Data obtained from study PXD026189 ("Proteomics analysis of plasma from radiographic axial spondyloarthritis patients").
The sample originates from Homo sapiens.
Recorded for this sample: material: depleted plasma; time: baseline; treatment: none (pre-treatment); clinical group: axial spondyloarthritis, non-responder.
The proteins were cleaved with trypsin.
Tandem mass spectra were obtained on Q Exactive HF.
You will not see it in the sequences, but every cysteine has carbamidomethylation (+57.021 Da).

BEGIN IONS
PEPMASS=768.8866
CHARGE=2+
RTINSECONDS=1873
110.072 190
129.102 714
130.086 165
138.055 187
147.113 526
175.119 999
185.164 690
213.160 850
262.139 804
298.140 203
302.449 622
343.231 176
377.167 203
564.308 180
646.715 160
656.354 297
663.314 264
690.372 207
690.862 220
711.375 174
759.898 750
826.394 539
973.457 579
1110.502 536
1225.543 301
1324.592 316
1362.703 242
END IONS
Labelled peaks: 110.072 immonium H, 129.102 y1-H2O, 130.086 y1-NH3, 147.113 y1, 185.164 a2, 213.160 b2, 262.139 y2, 377.167 y3, 564.308 b5, 711.375 b6, 759.898 precursor-H2O²⁺, 826.394 y7, 973.457 y8, 1110.502 y9, 1225.543 y10, 1324.592 y11
Peptide call: VLVDHFGYTKDDK
Conf.: 99%
Molecular formula: C70H105N17O22 | Calculated mass: 1535.7620 Da | Mass error: -2.2 ppm | Intensity explained: 68% | Cleavages seen: 8 of 12 | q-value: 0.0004 | Protein match: Apolipoprotein B-100 (APOB, P04114) | Residues: 733-745 | Species: Homo sapiens | Precursor neutral mass: 1535.759 Da